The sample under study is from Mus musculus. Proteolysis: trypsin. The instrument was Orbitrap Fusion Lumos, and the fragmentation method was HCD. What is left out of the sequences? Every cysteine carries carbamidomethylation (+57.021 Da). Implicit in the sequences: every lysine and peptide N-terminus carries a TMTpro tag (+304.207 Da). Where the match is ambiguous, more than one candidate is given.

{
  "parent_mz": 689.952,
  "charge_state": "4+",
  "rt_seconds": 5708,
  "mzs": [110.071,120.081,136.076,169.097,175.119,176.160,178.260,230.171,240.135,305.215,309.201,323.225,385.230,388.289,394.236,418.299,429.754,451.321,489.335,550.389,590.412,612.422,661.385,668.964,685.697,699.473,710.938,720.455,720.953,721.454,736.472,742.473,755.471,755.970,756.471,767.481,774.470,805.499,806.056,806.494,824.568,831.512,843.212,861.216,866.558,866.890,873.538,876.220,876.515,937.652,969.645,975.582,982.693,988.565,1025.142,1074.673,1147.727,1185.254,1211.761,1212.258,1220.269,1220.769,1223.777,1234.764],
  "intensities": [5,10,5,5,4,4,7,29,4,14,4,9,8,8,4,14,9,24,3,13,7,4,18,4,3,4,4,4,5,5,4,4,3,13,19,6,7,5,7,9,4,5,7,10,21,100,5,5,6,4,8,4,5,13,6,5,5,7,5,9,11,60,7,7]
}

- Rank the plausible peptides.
  LQDLVDKLQLKVK (prob. 99%)

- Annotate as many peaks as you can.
  y1+ at 451.321; y2+ at 550.389; y3+ at 982.693; y5++ at 612.422; y6++ at 668.964; y7+++ at 590.412; y10+++ at 699.473; b1+ at 418.299; b3+ at 661.385; b4+ at 774.470; b5+ at 873.538; b6+ at 988.565; b7++ at 710.938; b8++ at 767.481; b9++ at 831.512; b11+++ at 736.472; p-NH3++++ at 685.697; cleaved tag at 305.215